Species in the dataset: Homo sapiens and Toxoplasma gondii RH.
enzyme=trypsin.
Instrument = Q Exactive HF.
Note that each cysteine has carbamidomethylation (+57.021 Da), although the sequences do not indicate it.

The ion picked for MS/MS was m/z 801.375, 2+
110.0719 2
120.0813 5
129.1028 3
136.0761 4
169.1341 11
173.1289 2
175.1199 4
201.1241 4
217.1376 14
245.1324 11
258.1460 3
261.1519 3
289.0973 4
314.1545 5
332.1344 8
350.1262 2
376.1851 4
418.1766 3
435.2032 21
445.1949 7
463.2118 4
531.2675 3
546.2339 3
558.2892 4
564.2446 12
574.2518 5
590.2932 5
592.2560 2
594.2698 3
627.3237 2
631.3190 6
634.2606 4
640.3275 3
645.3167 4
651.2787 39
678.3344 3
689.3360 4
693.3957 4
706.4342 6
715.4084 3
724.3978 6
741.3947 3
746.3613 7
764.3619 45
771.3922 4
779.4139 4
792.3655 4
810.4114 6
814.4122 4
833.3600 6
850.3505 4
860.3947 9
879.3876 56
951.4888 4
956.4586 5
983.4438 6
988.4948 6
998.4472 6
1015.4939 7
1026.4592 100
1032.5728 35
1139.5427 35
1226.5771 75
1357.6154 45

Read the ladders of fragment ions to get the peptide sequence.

From precursor m/z 801.375 and charge 2+, the neutral mass comes to 1600.735 Da.

Reading the y ions from the C-terminus, with water plus a proton (19.018) as the start:
y ion 435.2032: +416.1854 = an unassigned stretch
y ion 564.2446: +129.0414 = E
y ion 651.2787: +87.0341 = S
y ion 764.3619: +113.0832 = L/I
y ion 879.3876: +115.0257 = D
y ion 1026.4592: +147.0716 = F
y ion 1139.5427: +113.0835 = L/I
y ion 1226.5771: +87.0344 = S
y ion 1357.6154: +131.0383 = M
Step from the last y ion to MH+: 244.13 = a mass that would fit F + P, or L/I + M

Together the steps give [244.13 Da]MSLFDLSE[416.1854 Da], with each open stretch written as its mass. L stands for leucine or isoleucine, which have the same mass.

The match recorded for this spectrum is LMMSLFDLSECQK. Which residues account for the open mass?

LM weighs 244.125, for the gap of 244.13.
C(cam)QK weighs 416.184, for the gap of 416.1854.
Total: 1600.730 Da calculated, 1600.735 Da from the precursor.

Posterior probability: 99%
Assigned peaks:
120.0813,imm(F)
129.1028,y(1)-H2O
173.1289,internal SL-CO
201.1241,internal SL
217.1376,a(2)
245.1324,b(2)
258.1460,y(2)-NH3
289.0973,internal CQ
376.1851,internal LFD
418.1766,y(3)-NH3
435.2032,y(3)
445.1949,b(4)-H2O
546.2339,y(4)-H2O
564.2446,y(4)
651.2787,y(5)
764.3619,y(6)
792.3655,precursor-H2O++
879.3876,y(7)
1026.4592,y(8)
1139.5427,y(9)
1226.5771,y(10)
1357.6154,y(11)